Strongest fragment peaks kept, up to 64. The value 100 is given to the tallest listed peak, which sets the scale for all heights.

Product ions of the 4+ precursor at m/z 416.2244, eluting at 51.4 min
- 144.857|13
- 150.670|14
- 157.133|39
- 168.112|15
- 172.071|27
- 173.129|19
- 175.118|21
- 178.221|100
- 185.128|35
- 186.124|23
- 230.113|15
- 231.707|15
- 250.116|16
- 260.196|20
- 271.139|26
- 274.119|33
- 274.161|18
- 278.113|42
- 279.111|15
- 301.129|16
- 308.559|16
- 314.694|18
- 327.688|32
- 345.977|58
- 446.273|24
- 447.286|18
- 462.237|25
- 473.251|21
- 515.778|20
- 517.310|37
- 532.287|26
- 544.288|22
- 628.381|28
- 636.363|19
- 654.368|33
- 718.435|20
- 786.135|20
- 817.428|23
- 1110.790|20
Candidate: ALYNIGNVYHAK[GG]GK, probability 90%; or ALYNLGNVYHAK[GG]GK, probability 5%
Leucine and isoleucine cannot be told apart here.
PTMs: a diglycine remnant of ubiquitin on K12
Formula: C75H116N22O21
Theoretical neutral mass: 1660.8685 Da
Explained intensity: 34%
Order not fixed by the main ion series: A1-L2, Y3-N4, N7-V8, K12-K14
Identified fragments (first sequence):
  446.273 y3 +K[GG]GK
  517.310 y4 +A
  654.368 y5 +H
  327.688 y5++
  817.428 y6 +Y
  515.778 y8++ +NV
  544.288 y9++ +G
  185.128 b2 +AL
  462.237 b4 +YN
  186.124 y2-H2O
  157.133 a2
  271.139 internal-GNV

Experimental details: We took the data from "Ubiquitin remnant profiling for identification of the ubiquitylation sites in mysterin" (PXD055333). The sample was obtained from Homo sapiens. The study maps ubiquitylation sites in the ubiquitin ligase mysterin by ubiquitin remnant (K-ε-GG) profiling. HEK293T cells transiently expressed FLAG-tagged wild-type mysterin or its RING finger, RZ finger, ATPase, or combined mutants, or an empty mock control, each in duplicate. Sample details: strain: HEK293T; material: cells; genotype: mysterin RING finger and RZ finger mutant (H4014N/H4509A) overexpression; extract: K-ε-GG ubiquitin remnant peptide enrichment. Proteins were proteolysed with trypsin. Fragmentation: HCD; instrument: Orbitrap Fusion Lumos.